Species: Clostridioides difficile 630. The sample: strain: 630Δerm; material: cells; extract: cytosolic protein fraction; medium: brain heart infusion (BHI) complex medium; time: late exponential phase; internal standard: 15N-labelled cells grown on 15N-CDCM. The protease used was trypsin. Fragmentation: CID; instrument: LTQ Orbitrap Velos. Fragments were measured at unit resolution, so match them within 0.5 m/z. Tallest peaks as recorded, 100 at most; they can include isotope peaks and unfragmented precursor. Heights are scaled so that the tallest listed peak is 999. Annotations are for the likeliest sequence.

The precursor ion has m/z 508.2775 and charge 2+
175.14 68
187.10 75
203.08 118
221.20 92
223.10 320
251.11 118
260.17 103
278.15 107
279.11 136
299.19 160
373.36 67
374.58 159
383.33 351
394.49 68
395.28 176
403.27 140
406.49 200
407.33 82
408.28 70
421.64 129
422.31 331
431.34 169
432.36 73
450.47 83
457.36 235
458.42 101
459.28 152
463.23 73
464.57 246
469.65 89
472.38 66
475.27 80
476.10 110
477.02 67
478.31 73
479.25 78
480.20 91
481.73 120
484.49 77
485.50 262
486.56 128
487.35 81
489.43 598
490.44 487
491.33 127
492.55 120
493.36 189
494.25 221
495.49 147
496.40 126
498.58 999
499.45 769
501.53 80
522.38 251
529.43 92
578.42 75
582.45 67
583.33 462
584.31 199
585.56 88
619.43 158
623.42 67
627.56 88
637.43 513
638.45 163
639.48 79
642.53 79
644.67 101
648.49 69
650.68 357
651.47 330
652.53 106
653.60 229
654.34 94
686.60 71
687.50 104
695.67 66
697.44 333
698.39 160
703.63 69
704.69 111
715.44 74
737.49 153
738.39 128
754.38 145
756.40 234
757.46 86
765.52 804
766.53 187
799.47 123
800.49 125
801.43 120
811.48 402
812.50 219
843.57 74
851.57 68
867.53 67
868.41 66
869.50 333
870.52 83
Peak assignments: 260.17 y2; 522.38 y4; 637.43 y5; 765.52 y6; 383.33 y6++; 251.11 b2; 494.25 b4; 756.40 b6; 869.50 b7; 619.43 y5-H2O; 851.57 b7-H2O; 223.10 a2; 638.45 y5 iso1; 757.46 b6 iso1; 766.53 y6 iso1; 870.52 b7 iso1
Likeliest peptide: SYKDYVIK
How sure: 0.99
Not ruled out: -
Formula: C48H74N10O14 | Calculated mass: 1014.5386 Da | Matched intensity: 23% | Backbone bonds with an ion: 5 of 7 | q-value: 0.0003 | Source protein: Peptidase, M20D family (CD630_10860, Q18AU1) | Location: 9-16 | Protein's organism: Clostridioides difficile